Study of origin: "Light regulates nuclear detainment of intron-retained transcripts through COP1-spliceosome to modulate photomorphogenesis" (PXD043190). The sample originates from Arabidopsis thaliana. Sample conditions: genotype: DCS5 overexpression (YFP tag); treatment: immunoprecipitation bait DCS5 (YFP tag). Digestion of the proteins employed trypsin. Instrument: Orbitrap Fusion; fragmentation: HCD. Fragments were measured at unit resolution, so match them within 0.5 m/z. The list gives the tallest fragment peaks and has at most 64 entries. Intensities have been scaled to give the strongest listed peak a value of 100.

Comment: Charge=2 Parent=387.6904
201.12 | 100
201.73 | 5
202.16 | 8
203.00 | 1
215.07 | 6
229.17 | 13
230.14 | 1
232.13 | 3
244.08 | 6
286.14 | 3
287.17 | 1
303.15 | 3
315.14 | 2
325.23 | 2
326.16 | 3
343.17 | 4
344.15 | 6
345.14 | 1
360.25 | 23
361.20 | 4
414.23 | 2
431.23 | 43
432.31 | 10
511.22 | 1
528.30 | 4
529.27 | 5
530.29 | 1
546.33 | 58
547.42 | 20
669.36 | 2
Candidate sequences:
- DLDAGAGR (99%)
PTMs: none
Calculated mass: 773.3668 Da
Precursor mass error: -0.7 ppm
Matched intensity: 91%
Backbone bonds with an ion: 5 of 7
Order not shown by the fragments: D1-L2, G7-R8
Peak identities:
201.12 | 100 "a2"
201.73 | 5 "unassigned"
202.16 | 8 "unassigned"
203.00 | 1 "unassigned"
215.07 | 6 "y2-17"
229.17 | 13 "b2"
230.14 | 1 "unassigned"
232.13 | 3 "y2"
244.08 | 6 "unassigned"
286.14 | 3 "y3-17"
287.17 | 1 "unassigned"
303.15 | 3 "y3"
315.14 | 2 "unassigned"
325.23 | 2 "unassigned"
326.16 | 3 "b3-18"
343.17 | 4 "y4-17"
344.15 | 6 "b3"
345.14 | 1 "unassigned"
360.25 | 23 "y4"
361.20 | 4 "y4 M+1"
414.23 | 2 "unassigned"
431.23 | 43 "y5"
432.31 | 10 "y5 M+1"
511.22 | 1 "unassigned"
528.30 | 4 "y6-18"
529.27 | 5 "y6-17"
530.29 | 1 "y6-17 M+1"
546.33 | 58 "y6"
547.42 | 20 "y6 M+1"
669.36 | 2 "unassigned"